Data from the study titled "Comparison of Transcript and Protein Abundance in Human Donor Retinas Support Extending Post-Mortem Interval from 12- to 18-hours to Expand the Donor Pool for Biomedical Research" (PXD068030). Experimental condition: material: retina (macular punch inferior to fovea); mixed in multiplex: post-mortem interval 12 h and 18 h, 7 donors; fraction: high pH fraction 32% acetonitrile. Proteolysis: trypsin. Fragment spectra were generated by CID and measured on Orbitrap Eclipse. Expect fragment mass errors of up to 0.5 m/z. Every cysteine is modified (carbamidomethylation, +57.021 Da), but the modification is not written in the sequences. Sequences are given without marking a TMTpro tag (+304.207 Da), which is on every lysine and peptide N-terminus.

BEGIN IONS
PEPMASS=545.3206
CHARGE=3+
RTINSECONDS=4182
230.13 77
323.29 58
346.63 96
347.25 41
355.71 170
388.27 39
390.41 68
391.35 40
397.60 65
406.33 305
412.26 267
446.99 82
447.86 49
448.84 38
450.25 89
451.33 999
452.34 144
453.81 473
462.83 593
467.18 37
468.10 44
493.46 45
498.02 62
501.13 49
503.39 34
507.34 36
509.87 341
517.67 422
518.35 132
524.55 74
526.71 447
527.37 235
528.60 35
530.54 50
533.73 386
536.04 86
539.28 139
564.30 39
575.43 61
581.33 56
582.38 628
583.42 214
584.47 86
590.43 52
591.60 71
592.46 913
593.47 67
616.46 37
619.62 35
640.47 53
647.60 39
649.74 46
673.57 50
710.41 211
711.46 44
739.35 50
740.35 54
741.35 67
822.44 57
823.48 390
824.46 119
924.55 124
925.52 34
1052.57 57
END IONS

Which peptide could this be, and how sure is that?
YELLTQMK (prob. 98%)

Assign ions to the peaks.
mz,ion
355.71,y3++ or b3++
406.33,y4++
412.26,b4++
451.33,y1
452.34,y1 M+1
453.81,b5-H2O++ or y5-H2O++
462.83,y5++ or b5++
526.71,b6++
539.28,p-H2O+++
582.38,y2
583.42,y2 M+1
592.46,b7++
710.41,y3 or b3
823.48,b4
824.46,b4 M+1
924.55,y5 or b5
1052.57,b6

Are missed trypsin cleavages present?
None were missed.

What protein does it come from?
Vacuolar protein sorting-associated protein 37A (VPS37A, Q8NEZ2), residues 301 to 308.

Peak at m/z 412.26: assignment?
Ion: b4++. m/z: 412.26. Corresponds to the first 4 residues (YELL), charge 2+.